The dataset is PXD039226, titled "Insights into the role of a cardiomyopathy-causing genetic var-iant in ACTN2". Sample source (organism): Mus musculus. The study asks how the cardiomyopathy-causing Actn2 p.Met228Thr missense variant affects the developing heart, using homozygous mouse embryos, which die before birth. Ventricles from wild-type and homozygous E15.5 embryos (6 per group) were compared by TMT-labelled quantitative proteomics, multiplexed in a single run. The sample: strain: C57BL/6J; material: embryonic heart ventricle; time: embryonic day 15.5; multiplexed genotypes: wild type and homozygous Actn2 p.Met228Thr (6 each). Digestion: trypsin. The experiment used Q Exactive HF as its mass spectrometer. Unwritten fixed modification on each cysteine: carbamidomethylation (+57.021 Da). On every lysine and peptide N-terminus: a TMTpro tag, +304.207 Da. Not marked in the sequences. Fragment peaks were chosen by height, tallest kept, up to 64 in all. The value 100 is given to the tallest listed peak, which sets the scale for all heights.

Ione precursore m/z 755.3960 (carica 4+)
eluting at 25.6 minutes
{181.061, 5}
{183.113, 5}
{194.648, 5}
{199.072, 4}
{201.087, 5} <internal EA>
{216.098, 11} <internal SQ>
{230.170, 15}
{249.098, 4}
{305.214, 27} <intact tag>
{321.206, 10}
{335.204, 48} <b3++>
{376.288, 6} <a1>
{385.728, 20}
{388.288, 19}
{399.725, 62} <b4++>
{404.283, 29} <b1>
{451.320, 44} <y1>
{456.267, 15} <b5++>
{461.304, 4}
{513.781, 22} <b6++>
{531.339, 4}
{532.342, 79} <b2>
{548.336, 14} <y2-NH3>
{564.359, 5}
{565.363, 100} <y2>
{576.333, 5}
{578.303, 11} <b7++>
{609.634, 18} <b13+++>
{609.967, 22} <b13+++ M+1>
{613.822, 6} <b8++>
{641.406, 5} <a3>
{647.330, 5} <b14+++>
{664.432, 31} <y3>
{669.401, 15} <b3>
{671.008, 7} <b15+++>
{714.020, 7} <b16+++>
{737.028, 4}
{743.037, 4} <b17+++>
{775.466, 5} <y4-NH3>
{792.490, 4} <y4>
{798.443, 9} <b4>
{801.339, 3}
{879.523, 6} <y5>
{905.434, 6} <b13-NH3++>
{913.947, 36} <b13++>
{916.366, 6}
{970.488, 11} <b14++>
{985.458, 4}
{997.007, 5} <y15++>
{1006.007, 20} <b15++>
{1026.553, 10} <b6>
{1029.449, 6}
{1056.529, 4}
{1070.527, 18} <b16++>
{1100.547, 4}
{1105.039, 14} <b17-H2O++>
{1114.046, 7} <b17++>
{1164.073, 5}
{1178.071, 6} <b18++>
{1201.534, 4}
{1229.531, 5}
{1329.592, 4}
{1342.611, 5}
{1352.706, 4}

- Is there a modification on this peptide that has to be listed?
  None.

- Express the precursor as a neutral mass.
  3017.555 Da, the result of (m/z minus 1.00728) times 4.

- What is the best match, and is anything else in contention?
  VQHELDEAEERADIAESQVNK
Match confidence: 99%

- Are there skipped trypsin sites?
  The missed-cleavage count is 1, with no cut after R11.

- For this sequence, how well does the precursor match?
  Expected m/z 755.3961; deviation -0.1 ppm.

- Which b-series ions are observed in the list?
  b1, b2, b3, b4, b5, b6, b7, b8, b13, b14, b15, b16, b17 and b18.